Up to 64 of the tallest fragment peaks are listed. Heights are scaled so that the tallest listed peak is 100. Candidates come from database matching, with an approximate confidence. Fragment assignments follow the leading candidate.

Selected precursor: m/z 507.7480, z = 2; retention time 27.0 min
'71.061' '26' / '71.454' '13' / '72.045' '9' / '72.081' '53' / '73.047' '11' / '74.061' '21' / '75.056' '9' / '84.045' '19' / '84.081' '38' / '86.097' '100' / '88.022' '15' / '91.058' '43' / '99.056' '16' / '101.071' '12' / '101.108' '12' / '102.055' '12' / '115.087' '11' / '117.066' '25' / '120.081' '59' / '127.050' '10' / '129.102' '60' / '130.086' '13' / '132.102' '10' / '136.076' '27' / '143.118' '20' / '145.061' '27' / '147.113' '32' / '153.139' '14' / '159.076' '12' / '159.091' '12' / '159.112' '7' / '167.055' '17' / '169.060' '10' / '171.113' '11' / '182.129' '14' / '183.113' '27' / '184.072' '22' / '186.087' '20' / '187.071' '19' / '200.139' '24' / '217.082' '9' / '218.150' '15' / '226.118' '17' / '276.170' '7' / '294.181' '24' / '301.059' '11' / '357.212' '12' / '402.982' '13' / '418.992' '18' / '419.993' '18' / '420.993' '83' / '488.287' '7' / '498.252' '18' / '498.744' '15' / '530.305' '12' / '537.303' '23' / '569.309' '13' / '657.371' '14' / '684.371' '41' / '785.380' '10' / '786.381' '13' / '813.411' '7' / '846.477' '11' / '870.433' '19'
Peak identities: 147.113 = y1; 294.181 = y2; 537.303 = y5; 684.371 = y6; 813.411 = y7; 870.433 = y8; 145.061 = b2; 129.102 = y1-H2O; 130.086 = y1-NH3; 276.170 = y2-H2O; 127.050 = b2-H2O; 184.072 = b3-H2O; 117.066 = a2; 498.744 = parent-H2O 2+; 72.081 = immonium V; 84.045 = immonium E-H2O; 84.081 = immonium K-NH3; 101.108 = immonium K; 102.055 = immonium E; 120.081 = immonium F
Likeliest peptide: GSGEFGSVFK
Certainty: secure
Calculated mass: 1013.4818 Da
Mass error: -0.4 ppm
Matched intensity: 39%
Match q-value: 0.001
Protein: Wee1-like protein kinase (WEE1, P30291)
Residues: 306-315
Protein's organism: Homo sapiens
Observed mass: 1013.481 Da

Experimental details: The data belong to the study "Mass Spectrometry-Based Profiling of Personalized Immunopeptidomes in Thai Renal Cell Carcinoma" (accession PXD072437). Sample from Homo sapiens. The peptides were analyzed without enzymatic digestion. The mass spectrometer was Q Exactive HF.